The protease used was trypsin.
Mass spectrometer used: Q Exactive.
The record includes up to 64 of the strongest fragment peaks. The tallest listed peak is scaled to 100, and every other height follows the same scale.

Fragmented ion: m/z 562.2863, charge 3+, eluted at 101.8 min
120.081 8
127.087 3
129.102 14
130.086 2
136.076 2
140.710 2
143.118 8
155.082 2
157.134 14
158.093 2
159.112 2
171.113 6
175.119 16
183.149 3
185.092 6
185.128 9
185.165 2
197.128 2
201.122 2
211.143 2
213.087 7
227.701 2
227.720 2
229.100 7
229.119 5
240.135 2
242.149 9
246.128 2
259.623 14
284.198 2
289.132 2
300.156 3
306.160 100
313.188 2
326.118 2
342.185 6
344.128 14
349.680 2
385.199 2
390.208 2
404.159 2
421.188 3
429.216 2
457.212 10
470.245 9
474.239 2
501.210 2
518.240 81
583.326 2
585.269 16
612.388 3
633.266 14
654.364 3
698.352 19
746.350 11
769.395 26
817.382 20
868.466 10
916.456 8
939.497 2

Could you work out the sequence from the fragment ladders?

The neutral mass calculated from the precursor m/z 562.2863 and charge 3+ is 1683.837 Da.

Stepping through the y ions from the C-terminus, beginning from water plus a proton (19.018):
y1 175.119: +156.101 = R
y2 306.160: +131.041 = M
y3 421.188: +115.028 = D
y4 518.240: +97.052 = P
y5 633.266: +115.026 = D
y6 746.350: +113.084 = L/I
y7 817.382: +71.032 = A
y8 916.456: +99.074 = V
What remains between the final y ion and the whole peptide (MH+)? 768.39 = a gap, left open

The b ions, taken from the N-terminus, build up from a proton (1.007):
b2 213.087: +212.080 = a mass that would fit D + P
b3 344.128: +131.041 = M
b4 457.212: +113.084 = L/I
b5 585.269: +128.057 = Q
b6 698.352: +113.083 = L/I
b7 769.395: +71.043 = A
b8 868.466: +99.071 = V
b9 939.497: +71.031 = A

Sequence with mass gaps: (212.080 Da)MLQLAVALDPDMR. Leu and Ile weigh the same, so both are written L.

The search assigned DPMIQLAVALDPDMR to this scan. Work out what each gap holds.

DP accounts for the 212.080 gap (calc. 212.080).
Calculated mass 1683.832 Da; observed 1683.837 Da.

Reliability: secure, 99%
Assignments: y(1) +R 175.119 | y(2) +M 306.160 | y(3) +D 421.188 | y(4) +P 518.240 | y(4)²⁺ 259.623 | y(5) +D 633.266 | y(6) +L 746.350 | y(7) +A 817.382 | y(8) +V 916.456 | b(2) +DP 213.087 | b(3) +M 344.128 | b(4) +I 457.212 | b(5) +Q 585.269 | b(6) +L 698.352 | b(7) +A 769.395 | b(8) +V 868.466 | b(9) +A 939.497 | y(1)-NH3 158.093 | y(2)-NH3 289.132 | y(3)-NH3 404.159 | y(4)-NH3 501.210 | b(3)-H2O 326.118 | a(2) 185.092 | a(4) 429.216 | internal AV-CO 143.118 | internal LA-CO 157.134 | internal AV 171.113 | internal LA 185.128 | internal LD-CO 201.122 | internal PM 229.100 | internal LD 229.119 | internal IQ 242.149 | internal LAV 284.198 | internal ALD 300.156 | internal QLA 313.188 | internal PMI 342.185 | internal PMIQ 470.245 | internal PMIQL 583.326 | internal PMIQLA 654.364